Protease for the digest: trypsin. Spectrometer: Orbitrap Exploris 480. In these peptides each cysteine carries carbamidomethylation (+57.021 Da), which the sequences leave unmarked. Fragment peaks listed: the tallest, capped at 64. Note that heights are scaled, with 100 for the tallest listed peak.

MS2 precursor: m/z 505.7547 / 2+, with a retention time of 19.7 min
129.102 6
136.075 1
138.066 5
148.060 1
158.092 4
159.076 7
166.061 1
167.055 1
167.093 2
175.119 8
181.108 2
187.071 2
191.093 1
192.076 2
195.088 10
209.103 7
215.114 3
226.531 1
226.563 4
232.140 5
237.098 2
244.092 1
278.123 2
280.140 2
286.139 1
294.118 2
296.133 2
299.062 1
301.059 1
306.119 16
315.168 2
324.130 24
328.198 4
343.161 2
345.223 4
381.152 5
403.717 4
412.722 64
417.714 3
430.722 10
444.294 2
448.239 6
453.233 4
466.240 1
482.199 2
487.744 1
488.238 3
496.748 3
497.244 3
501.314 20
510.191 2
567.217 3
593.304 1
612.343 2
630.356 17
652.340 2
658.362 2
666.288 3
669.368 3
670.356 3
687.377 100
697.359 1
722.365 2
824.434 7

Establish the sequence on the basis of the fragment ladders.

The precursor's neutral mass is 1009.495 Da, given m/z 505.7547 and charge 2+.

The y ladder begins at 19.018 (water plus a proton) and is read from the C-terminus:
y1 175.119: +156.101 = R
y2 232.140: +57.021 = G
y3 345.223: +113.083 = L/I
y4 444.294: +99.071 = V
y5 501.314: +57.020 = G
y6 630.356: +129.042 = E
y7 687.377: +57.021 = G
y8 824.434: +137.057 = H
From the last y ion up to MH+: 186.07 = a gap (could be W, or A + D, or E + G, in either order)

Beginning at a proton (1.007), read the b ions from the N-terminus:
b 187.071: +186.064 = a gap (could be W, or A + D, or E + G, in either order)
b 324.130: +137.059 = H
b 381.152: +57.022 = G
b 510.191: +129.039 = E
b 567.217: +57.026 = G
b 666.288: +99.071 = V
Subtracting water and the last b ion from MH+: 326.20 = residues not identified by this step

From these steps alone: [186.064 Da]HGEGVLGR. L is written for L/I.

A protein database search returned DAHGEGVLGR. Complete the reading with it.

186.064 = DA (calculated 186.064)
Total: 1009.494 Da calculated, 1009.495 Da from the precursor.

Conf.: very high, 99%
Annotated peaks: 175.119 [y1], 232.140 [y2], 345.223 [y3], 444.294 [y4], 501.314 [y5], 630.356 [y6], 687.377 [y7], 824.434 [y8], 412.722 [y8(2+)], 448.239 [y9(2+)], 187.071 [b2], 324.130 [b3], 381.152 [b4], 510.191 [b5], 567.217 [b6], 666.288 [b7], 158.092 [y1-NH3], 215.114 [y2-NH3], 328.198 [y3-NH3], 612.343 [y6-H2O], 669.368 [y7-H2O], 670.356 [y7-NH3], 403.717 [y8-H2O(2+)], 306.119 [b3-H2O], 159.076 [a2], 296.133 [a3], 482.199 [a5], 496.748 [p-H2O(2+)], 497.244 [p-NH3(2+)], 167.093 [internal HG-CO], 181.108 [internal AH-CO], 195.088 [internal HG], 209.103 [internal AH], 244.092 [internal GEG], 286.139 [internal EGV], 343.161 [internal GEGV]